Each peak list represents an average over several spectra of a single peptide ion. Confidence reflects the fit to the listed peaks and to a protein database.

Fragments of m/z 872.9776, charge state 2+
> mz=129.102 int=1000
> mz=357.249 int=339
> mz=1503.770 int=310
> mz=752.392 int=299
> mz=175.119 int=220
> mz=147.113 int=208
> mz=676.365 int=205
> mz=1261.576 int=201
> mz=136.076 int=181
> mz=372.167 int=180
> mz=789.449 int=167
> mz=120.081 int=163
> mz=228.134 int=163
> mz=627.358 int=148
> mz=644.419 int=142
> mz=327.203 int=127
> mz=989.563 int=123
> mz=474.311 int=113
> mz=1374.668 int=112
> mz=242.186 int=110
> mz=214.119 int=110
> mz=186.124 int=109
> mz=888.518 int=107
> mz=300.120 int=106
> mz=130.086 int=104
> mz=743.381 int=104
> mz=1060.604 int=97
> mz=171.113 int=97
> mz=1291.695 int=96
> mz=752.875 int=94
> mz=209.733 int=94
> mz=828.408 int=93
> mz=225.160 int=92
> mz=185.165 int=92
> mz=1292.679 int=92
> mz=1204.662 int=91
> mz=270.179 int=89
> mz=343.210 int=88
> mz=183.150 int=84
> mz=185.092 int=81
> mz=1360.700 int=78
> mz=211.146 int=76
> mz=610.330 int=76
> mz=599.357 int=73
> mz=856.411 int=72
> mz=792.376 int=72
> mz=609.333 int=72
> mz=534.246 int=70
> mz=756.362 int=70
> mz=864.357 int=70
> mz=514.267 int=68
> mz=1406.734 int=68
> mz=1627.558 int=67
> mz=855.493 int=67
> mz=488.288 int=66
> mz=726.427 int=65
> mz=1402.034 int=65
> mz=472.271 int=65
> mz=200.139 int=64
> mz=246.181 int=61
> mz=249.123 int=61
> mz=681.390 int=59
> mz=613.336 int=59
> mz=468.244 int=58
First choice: LKPDSGSATVIGFDPIK, 0.99
Elemental formula: C79H129N19O25
Calculated mass: 1743.9407 Da
Order not fixed by the main ion series: L1-K2, P3-D4, G6-S7, G12-F13
What each peak is: 120.081 (Imm-F), 129.102 (y1-18), 130.086 (y1-17), 147.113 (y1), 225.160 (b2-17), 242.186 (b2), 270.179 (internal-VIG), 300.120 (internal-PDS), 357.249 (y3), 472.271 (y4), 676.365 (y6), 743.381 (b15^2), 752.392 (y15^2), 789.449 (y7), 888.518 (y8), 989.563 (y9), 1060.604 (y10), 1204.662 (y12), 1291.695 (y13), 1292.679 (y13 isotope), 1503.770 (y15)

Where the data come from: The specimen is from Escherichia coli. Peptides were fragmented with HCD.